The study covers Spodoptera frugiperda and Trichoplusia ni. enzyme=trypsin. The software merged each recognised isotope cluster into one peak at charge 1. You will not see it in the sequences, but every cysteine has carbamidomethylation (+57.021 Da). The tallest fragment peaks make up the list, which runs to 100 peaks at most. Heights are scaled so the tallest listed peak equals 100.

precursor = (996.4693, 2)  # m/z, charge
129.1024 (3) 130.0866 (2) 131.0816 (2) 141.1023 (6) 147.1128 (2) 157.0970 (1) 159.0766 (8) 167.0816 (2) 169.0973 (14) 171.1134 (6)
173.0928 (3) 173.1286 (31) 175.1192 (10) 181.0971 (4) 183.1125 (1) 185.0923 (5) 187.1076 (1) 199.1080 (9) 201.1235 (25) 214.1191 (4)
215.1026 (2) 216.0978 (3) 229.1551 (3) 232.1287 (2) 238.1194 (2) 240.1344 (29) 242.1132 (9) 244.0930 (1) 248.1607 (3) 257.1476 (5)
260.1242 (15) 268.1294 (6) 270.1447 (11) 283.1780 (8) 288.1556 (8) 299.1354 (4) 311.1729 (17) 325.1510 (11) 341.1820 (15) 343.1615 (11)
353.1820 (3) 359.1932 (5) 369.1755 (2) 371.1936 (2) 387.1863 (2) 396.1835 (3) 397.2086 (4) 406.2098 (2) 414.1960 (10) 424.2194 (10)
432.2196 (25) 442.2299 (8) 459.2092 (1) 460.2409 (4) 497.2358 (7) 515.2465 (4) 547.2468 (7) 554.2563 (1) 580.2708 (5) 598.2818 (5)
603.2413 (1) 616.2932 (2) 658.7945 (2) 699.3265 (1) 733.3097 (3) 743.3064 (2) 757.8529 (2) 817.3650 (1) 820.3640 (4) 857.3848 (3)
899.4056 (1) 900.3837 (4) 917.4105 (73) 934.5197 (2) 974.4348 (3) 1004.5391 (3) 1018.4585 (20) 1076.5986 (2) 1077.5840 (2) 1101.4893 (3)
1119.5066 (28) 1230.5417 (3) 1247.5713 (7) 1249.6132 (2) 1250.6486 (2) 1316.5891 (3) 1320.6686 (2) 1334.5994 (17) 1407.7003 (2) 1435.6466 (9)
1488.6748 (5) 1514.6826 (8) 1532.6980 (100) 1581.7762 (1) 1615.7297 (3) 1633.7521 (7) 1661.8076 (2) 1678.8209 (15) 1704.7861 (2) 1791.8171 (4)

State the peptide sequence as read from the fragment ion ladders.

Charge 2+ and m/z 996.4693 put the neutral mass of the precursor at 1990.924 Da.

From the C-terminus, the y series, with water plus one proton (19.018) as its origin:
y1 175.1192: +156.1014 = R
y3 432.2196: +257.1004 = a mass that would fit A + W, or C(+57.02) + P, or E + Q
y4 547.2468: +115.0272 = D
y6 820.3640: +273.1172 = a mass that would fit C(+57.02) + L/I, or S + W
y7 917.4105: +97.0465 = P
y8 1018.4585: +101.0480 = T
y9 1119.5066: +101.0481 = T
y10 1247.5713: +128.0647 = Q
y11 1334.5994: +87.0281 = S
y12 1435.6466: +101.0472 = T
y13 1532.6980: +97.0514 = P
y14 1633.7521: +101.0541 = T
y15 1704.7861: +71.0340 = A
y16 1791.8171: +87.0310 = S
Spacing between the final y ion and MH+: 200.11 = a mass that would fit L/I + S, or T + V

b series, read from the N-terminus, beginning at a proton (1.007):
b2 201.1235: +200.1162 = a mass that would fit L/I + S, or T + V
b3 288.1556: +87.0321 = S
b4 359.1932: +71.0376 = A
b5 460.2409: +101.0477 = T

So far the sequence reads (200.1162 Da)SATPTSQTTP(273.1172 Da)D(257.1004 Da)R, with masses in place of the unread parts.

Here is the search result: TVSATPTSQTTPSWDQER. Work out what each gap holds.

200.1162 Da is TV, whose residues add up to 200.116.
273.1172 Da is SW, whose residues add up to 273.111.
257.1004 Da is QE, whose residues add up to 257.101.
Peptide mass: 1990.923 Da (calculated).

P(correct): 99%
Marked peaks: y13 = 1532.6980 | y7 = 917.4105 | a2 = 173.1286 | y9 = 1119.5066 | y3 = 432.2196 | b2 = 201.1235 | y8 = 1018.4585 | y11 = 1334.5994 | internal SAT = 260.1242 | b4-H2O = 341.1820 | internal VS-H2O = 169.0973 | b3-H2O = 270.1447 | y1 = 175.1192 | internal PTSQ = 414.1960 | y12 = 1435.6466 | internal SAT-H2O = 242.1132 | internal TP = 199.1080 | b3 = 288.1556 | b5-H2O = 442.2299 | internal SA = 159.0766 | y13-H2O = 1514.6826 | y4 = 547.2468 | y14 = 1633.7521 | y10 = 1247.5713 | internal TP-CO = 171.1134 | b4 = 359.1932 | internal PS = 185.0923 | y7-NH3 = 900.3837 | internal TP-H2O = 181.0971 | y6 = 820.3640 | b5 = 460.2409 | internal PTSQT = 515.2465 | y16 = 1791.8171 | internal SQ = 216.0978 | y10-NH3 = 1230.5417 | y14-H2O = 1615.7297 | internal AT = 173.0928 | y9-H2O = 1101.4893 | y11-H2O = 1316.5891 | internal TPTS = 387.1863 | internal PTSQTT = 616.2932 | internal SA-CO = 131.0816 | y15 = 1704.7861 | internal ATPT = 371.1936 | internal PS-H2O = 167.0816 | y13-H2O^2 = 757.8529 | y11-H2O^2 = 658.7945 | internal PS-CO = 157.0970 | internal VS = 187.1076 | y7-H2O = 899.4056 | internal DQ = 244.0930 | b2-H2O = 183.1125